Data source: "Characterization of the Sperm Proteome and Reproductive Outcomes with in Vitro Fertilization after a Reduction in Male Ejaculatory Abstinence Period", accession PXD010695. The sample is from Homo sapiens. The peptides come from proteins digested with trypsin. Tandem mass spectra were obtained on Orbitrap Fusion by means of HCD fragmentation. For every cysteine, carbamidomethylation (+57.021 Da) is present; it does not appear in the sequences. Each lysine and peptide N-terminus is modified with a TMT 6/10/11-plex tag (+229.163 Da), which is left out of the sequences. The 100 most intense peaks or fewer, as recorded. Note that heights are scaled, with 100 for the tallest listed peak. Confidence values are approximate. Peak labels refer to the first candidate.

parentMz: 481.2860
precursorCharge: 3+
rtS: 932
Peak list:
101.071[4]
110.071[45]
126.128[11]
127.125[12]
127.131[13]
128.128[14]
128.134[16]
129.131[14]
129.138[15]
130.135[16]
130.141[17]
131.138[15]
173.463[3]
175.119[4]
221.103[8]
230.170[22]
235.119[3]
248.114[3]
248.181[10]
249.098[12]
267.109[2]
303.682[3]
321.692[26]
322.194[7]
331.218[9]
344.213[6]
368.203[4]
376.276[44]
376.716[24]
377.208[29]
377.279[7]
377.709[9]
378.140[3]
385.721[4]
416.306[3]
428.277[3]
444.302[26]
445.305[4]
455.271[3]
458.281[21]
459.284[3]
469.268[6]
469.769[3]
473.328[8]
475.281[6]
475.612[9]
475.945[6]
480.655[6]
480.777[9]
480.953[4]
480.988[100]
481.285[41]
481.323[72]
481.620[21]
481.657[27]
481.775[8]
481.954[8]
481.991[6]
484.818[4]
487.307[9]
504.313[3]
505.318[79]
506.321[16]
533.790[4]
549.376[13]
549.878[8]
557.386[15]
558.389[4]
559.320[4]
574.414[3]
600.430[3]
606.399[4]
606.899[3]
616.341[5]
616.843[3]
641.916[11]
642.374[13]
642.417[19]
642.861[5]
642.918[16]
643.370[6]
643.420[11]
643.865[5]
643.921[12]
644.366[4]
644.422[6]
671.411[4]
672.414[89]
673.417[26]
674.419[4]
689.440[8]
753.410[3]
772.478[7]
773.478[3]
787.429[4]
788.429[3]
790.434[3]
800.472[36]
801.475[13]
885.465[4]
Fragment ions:
376.28,y1 +K
505.32,y2 +E
642.37,y3 +H
321.69,y3^2+
385.72,y4^2+ +Q
885.47,y5 +D
331.22,b1 +T
444.30,b2 +I
557.39,b3 +I
672.41,b4 +D
800.47,b5 +Q
469.27,b6^2+ +H
533.79,b7^2+ +E
487.31,y2-H2O
753.41,y4-NH3
376.72,y4-H2O^2+
377.21,y4-NH3^2+
416.31,a2
644.42,a4
772.48,a5
475.28,p-H2O^3+
475.61,p-NH3^3+
481.29,p^3+
249.10,int HE-H2O
267.11,int HE
101.07,Q immonium
110.07,H immonium
230.17,tag ion
126.13,reporter
127.13,reporter
127.13,reporter
128.13,reporter
128.13,reporter
129.13,reporter
129.14,reporter
130.14,reporter
130.14,reporter
131.14,reporter
322.19,y3^2+ isotope
377.28,y1 isotope
377.71,y4-NH3^2+ isotope
445.31,b2 isotope
469.77,b6^2+ isotope
475.95,p-NH3^3+ isotope
481.62,p^3+ isotope
481.95,p^3+ 2nd isotope
506.32,y2 isotope
558.39,b3 isotope
673.42,b4 isotope
674.42,b4 2nd isotope
773.48,a5 isotope
801.48,b5 isotope
ID: TIIDQHEK
Match confidence: confident
Modified residues: only the fixed ones; Chemical formula: C58[13C]8H110N14[15N]2O19; Theoretical neutral mass: 1440.8342 Da; Share of listed intensity explained: 64%; Bonds covered: 7 of 7; Protein match: Dynein regulatory complex subunit 2 (CCDC65, Q8IXS2); Position in protein: 159-166; Protein's organism: Homo sapiens; Neutral mass: 1440.836 Da; Order not fixed by the main ion series: none